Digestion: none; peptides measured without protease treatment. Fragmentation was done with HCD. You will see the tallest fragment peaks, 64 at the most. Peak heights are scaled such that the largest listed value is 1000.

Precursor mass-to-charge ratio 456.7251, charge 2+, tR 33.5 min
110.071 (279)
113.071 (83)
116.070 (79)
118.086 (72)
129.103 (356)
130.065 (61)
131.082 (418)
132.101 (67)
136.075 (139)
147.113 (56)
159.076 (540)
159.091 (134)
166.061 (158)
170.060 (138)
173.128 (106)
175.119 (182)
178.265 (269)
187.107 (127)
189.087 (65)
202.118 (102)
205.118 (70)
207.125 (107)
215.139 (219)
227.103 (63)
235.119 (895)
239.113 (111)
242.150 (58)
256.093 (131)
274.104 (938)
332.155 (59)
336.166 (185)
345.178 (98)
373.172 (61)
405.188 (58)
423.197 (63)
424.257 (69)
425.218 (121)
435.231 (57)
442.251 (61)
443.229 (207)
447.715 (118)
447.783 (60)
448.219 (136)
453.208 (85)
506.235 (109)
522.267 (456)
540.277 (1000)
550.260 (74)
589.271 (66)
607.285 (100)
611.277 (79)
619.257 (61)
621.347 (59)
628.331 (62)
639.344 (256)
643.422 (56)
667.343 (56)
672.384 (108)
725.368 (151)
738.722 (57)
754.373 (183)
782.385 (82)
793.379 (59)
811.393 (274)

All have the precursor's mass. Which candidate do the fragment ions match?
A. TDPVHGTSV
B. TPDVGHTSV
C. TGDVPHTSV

Answer: C, TGDVPHTSV. The counts of b and y ions that match are 5 for A, 5 for B and 11 for C.

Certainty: 99%
Peak identities:
540.277  y5
274.104  b3
235.119  PH internal
159.076  b2
522.267  y5-H2O
131.082  a2
110.071  H immonium
811.393  y8
639.344  y6
443.229  y4
336.166  PHT internal
754.373  y7
256.093  b3-H2O
187.107  y2-H2O
425.218  y4-H2O
447.715  precursor-H2O++
239.113  HT internal
207.125  PH-CO internal
607.285  b6
345.178  a4
118.086  y1
205.118  y2
589.271  b6-H2O
189.087  TS internal
423.197  PHTS internal
373.172  b4
793.379  y8-H2O